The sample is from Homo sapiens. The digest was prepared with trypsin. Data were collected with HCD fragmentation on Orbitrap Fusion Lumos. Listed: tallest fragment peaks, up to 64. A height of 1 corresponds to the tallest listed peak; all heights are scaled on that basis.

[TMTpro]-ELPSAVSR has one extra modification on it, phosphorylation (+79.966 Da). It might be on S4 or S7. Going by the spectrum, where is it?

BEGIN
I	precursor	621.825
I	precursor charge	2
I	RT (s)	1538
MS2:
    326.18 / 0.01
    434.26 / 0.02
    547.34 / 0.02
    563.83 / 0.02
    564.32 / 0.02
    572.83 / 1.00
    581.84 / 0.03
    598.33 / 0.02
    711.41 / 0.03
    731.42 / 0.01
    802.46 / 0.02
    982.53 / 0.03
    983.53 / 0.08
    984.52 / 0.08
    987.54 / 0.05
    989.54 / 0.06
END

The signal assigned to b4 at 731.42 and b5 at 802.46 is compatible with S7 and not with S4. The location is S7: [TMTpro]-ELPSAVS[Phospho]R.

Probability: 99%
Annotation: b1 at 434.26; b2 at 547.34; b4 at 731.42; b5 at 802.46; y6-H3PO4 at 598.33; y7-H3PO4 at 711.41; precursor-H3PO4++ at 572.83